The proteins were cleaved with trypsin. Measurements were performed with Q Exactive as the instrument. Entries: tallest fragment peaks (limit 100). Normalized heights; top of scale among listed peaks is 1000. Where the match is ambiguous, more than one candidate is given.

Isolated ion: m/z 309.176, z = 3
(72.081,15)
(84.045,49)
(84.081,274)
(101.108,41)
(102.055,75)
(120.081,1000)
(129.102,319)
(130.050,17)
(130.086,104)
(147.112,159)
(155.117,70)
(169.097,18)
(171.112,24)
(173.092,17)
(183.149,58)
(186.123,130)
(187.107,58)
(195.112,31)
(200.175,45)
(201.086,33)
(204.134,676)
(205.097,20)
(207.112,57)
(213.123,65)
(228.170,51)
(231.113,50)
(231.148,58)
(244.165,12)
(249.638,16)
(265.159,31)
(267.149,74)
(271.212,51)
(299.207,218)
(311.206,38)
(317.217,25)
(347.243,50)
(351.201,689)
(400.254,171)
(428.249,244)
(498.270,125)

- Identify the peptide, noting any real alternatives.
  #1 KVAEFFGK, probability 99%

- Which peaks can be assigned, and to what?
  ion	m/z
y1 +K	147.112
y2 +G	204.134
y3 +F	351.201
y4 +F	498.270
y4^2	249.638
b2 +KV	228.170
b3 +A	299.207
b4 +E	428.249
y1-18	129.102
y1-17	130.086
y2-18	186.123
y2-17	187.107
a1	101.108
a2	200.175
a3	271.212
a4	400.254
internal VA	171.112
internal AE-28	173.092
internal AE	201.086
internal FG	205.097
V immonium	72.081
E-18 immonium	84.045
K-17 immonium	84.081
E immonium	102.055
F immonium	120.081

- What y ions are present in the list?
  y1, y2, y3 and y4.

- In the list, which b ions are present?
  b2, b3 and b4.

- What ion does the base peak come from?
  Ion F immonium is the peak at m/z 120.081: the immonium ion of phenylalanine.

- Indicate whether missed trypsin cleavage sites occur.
  Missed sites: 1, after K1.